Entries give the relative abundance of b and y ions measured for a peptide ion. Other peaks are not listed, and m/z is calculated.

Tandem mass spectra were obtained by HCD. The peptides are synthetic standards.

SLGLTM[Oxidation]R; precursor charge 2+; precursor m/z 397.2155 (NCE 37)
peak 175.119 I=0.62 "y1"
peak 201.123 I=0.69 "b2"
peak 258.145 I=0.25 "b3"
peak 322.154 I=0.06 "y2"
peak 423.202 I=0.38 "y3"
peak 536.286 I=0.12 "y4"
peak 593.308 I=1.00 "y5"

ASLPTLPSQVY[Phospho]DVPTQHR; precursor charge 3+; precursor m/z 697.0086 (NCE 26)
peak 159.076 I=0.01 "b2"
peak 175.119 I=0.04 "y1"
peak 272.160 I=0.01 "b3"
peak 319.672 I=0.12 "y5^2+"
peak 369.213 I=0.05 "b4"
peak 583.345 I=0.01 "b6"
peak 597.769 I=0.01 "y9^2+"
peak 638.337 I=0.34 "y5"
peak 705.314 I=0.02 "y11^2+"
peak 737.405 I=0.06 "y6"
peak 753.840 I=0.74 "y12^2+"
peak 810.383 I=0.18 "y13^2+"
peak 852.432 I=0.04 "y7"
peak 860.906 I=0.13 "y14^2+"
peak 909.433 I=1.00 "y15^2+"
peak 965.975 I=0.01 "y16^2+"
peak 1095.462 I=0.06 "y8"
peak 1194.530 I=0.04 "y9"
peak 1506.674 I=0.04 "y12"

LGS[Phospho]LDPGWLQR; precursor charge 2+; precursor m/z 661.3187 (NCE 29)
peak 171.113 I=0.03 "b2"
peak 175.119 I=0.07 "y1"
peak 303.178 I=0.03 "y2"
peak 338.111 I=0.04 "b3"
peak 378.711 I=0.14 "y6^2+"
peak 416.262 I=0.09 "y3"
peak 436.225 I=0.03 "y7^2+"
peak 566.222 I=0.10 "b5"
peak 602.341 I=0.03 "y4"
peak 659.362 I=0.05 "y5"
peak 756.415 I=1.00 "y6"
peak 871.442 I=0.19 "y7"
peak 984.526 I=0.03 "y8"
peak 1208.546 I=0.01 "y10"

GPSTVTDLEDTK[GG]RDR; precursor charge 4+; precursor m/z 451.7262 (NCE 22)
peak 155.081 I=0.09 "b2"
peak 175.119 I=0.06 "y1"
peak 242.114 I=0.03 "b3"
peak 343.161 I=0.12 "b4"
peak 382.867 I=0.18 "y8^3+"
peak 395.220 I=0.14 "y5^2+"
peak 421.209 I=0.03 "y9^3+"
peak 442.230 I=0.19 "b5"
peak 446.247 I=0.03 "y3"
peak 452.733 I=0.46 "y6^2+"
peak 454.892 I=0.17 "y10^3+"
peak 517.255 I=1.00 "y7^2+"
peak 521.597 I=0.03 "y12^3+"
peak 550.608 I=0.04 "y13^3+"
peak 573.797 I=0.51 "y8^2+"
peak 631.310 I=0.75 "y9^2+"
peak 658.304 I=0.27 "b7"
peak 681.834 I=0.52 "y10^2+"
peak 731.368 I=0.20 "y11^2+"

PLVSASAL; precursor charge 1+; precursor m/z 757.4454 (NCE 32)
peak 132.102 I=0.01 "y1"
peak 203.139 I=0.03 "y2"
peak 211.144 I=1.00 "b2"
peak 290.171 I=0.05 "y3"
peak 310.213 I=0.50 "b3"
peak 361.208 I=0.02 "y4"
peak 397.245 I=0.26 "b4"
peak 448.240 I=0.05 "y5"
peak 468.282 I=0.19 "b5"
peak 547.309 I=0.04 "y6"
peak 555.314 I=0.16 "b6"
peak 626.351 I=0.08 "b7"

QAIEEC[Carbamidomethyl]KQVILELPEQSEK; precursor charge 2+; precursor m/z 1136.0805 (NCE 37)
peak 147.113 I=0.08 "y1"
peak 200.103 I=0.24 "b2"
peak 276.155 I=0.05 "y2"
peak 313.187 I=0.18 "b3"
peak 363.187 I=0.20 "y3"
peak 491.246 I=0.17 "y4"
peak 620.289 I=0.07 "y5"
peak 717.341 I=1.00 "y6"
peak 731.303 I=0.02 "b6"
peak 830.425 I=0.22 "y7"
peak 859.398 I=0.06 "b7"
peak 959.468 I=0.09 "y8"
peak 987.456 I=0.05 "b8"
peak 1072.552 I=0.16 "y9"
peak 1086.525 I=0.04 "b9"
peak 1185.636 I=0.13 "y10"
peak 1199.609 I=0.03 "b10"
peak 1284.705 I=0.08 "y11"
peak 1700.889 I=0.03 "y14"

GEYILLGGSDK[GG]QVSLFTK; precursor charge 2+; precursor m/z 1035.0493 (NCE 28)
peak 187.071 I=0.02 "b2"
peak 248.160 I=0.10 "y2"
peak 350.135 I=0.46 "b3"
peak 395.229 I=0.16 "y3"
peak 463.219 I=0.44 "b4"
peak 508.313 I=0.07 "y4"
peak 576.303 I=0.41 "b5"
peak 595.345 I=0.22 "y5"
peak 662.349 I=0.03 "y11^2+"
peak 689.387 I=0.18 "b6"
peak 690.859 I=0.06 "y12^2+"
peak 694.413 I=0.08 "y6"
peak 746.408 I=0.05 "b7"
peak 747.402 I=0.15 "y13^2+"
peak 803.430 I=0.03 "b8"
peak 803.944 I=0.21 "y14^2+"
peak 822.472 I=0.05 "y7"
peak 860.486 I=0.10 "y15^2+"
peak 890.462 I=0.01 "b9"
peak 942.017 I=0.08 "y16^2+"
peak 1005.489 I=0.01 "b10"
peak 1064.610 I=0.08 "y8"
peak 1179.637 I=0.06 "y9"
peak 1247.627 I=0.03 "b11"
peak 1266.669 I=0.11 "y10"
peak 1323.690 I=0.27 "y11"
peak 1375.685 I=0.03 "b12"
peak 1380.712 I=1.00 "y12"
peak 1474.754 I=0.05 "b13"
peak 1493.796 I=0.41 "y13"
peak 1561.786 I=0.01 "b14"
peak 1606.880 I=0.21 "y14"
peak 1674.870 I=0.02 "b15"
peak 1719.964 I=0.02 "y15"
peak 1821.938 I=0.02 "b16"

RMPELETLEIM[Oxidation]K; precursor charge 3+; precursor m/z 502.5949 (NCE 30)
peak 147.113 I=0.29 "y1"
peak 257.626 I=0.02 "b4^2+"
peak 288.149 I=0.23 "b2"
peak 294.148 I=0.21 "y2"
peak 325.183 I=0.02 "y5^2+"
peak 375.707 I=0.02 "y6^2+"
peak 378.689 I=0.03 "b6^2+"
peak 407.232 I=0.20 "y3"
peak 429.213 I=0.07 "b7^2+"
peak 514.244 I=1.00 "b4"
peak 536.275 I=0.36 "y4"
peak 627.328 I=0.64 "b5"
peak 649.359 I=0.17 "y5"
peak 750.407 I=0.32 "y6"
peak 756.371 I=0.34 "b6"
peak 857.419 I=0.16 "b7"
peak 879.449 I=0.07 "y7"

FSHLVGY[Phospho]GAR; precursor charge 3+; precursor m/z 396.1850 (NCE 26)
peak 175.119 I=0.21 "y1"
peak 246.156 I=0.08 "y2"
peak 273.607 I=0.03 "y4^2+"
peak 292.663 I=0.02 "b5^2+"
peak 302.118 I=0.45 "y5^2+"
peak 303.178 I=0.44 "y3"
peak 351.652 I=0.09 "y6^2+"
peak 372.167 I=0.43 "b3"
peak 476.724 I=0.12 "y8^2+"
peak 485.251 I=0.23 "b4"
peak 520.240 I=0.42 "y9^2+"
peak 546.207 I=0.31 "y4"
peak 584.319 I=0.04 "b5"
peak 603.229 I=1.00 "y5"
peak 641.341 I=0.05 "b6"
peak 702.297 I=0.31 "y6"
peak 815.381 I=0.28 "y7"

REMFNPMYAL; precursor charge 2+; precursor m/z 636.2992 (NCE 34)
peak 132.102 I=0.11 "y1"
peak 203.139 I=0.12 "y2"
peak 339.655 I=0.11 "b5^2+"
peak 366.202 I=0.01 "y3"
peak 388.181 I=0.12 "b6^2+"
peak 417.191 I=0.05 "b3"
peak 564.260 I=0.07 "b4"
peak 594.296 I=0.01 "y5"
peak 678.303 I=1.00 "b5"
peak 775.356 I=0.03 "b6"
peak 906.396 I=0.51 "b7"
peak 1069.459 I=0.13 "b8"
peak 1140.496 I=0.04 "b9"